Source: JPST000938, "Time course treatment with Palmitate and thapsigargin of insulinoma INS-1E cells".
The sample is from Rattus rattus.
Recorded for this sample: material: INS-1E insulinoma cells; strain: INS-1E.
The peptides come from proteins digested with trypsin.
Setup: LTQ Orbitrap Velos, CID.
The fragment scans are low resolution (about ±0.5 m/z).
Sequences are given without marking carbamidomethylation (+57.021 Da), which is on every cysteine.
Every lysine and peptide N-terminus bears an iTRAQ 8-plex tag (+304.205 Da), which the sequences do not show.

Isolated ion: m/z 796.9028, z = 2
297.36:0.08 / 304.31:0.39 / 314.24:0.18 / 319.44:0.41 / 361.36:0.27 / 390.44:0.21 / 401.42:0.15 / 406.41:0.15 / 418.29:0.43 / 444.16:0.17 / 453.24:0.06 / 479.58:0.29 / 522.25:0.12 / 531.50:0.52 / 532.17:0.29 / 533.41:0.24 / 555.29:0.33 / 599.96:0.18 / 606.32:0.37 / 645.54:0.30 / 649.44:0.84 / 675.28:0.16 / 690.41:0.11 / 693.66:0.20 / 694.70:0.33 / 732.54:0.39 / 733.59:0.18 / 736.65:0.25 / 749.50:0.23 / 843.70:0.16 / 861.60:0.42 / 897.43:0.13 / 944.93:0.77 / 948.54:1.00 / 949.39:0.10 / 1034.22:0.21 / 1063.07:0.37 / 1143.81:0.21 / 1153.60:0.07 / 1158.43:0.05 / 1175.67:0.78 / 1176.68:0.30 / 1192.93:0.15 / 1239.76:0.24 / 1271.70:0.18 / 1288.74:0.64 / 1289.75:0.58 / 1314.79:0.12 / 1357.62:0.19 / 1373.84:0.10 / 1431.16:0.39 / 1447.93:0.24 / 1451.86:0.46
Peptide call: INISEGNCPER
Conf.: 0.99
PTMs: only the fixed ones
Elemental formula: C58[13C]7H109N20[15N]O23S
Matched intensity: 36%
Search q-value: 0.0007
Measured neutral mass: 1591.791 Da
Assignments: 304.31 -> y2; 401.42 -> y3; 675.28 -> y5; 948.54 -> y8; 531.50 -> y9^2; 1175.67 -> y10; 418.29 -> b1; 645.54 -> b3; 1192.93 -> b8; 1158.43 -> y10-NH3; 843.70 -> b5-H2O; 1271.70 -> b9-H2O; 390.44 -> a1; 732.54 -> y6 or b4; 861.60 -> y7 or b5; 949.39 -> y8+i; 1176.68 -> y10+i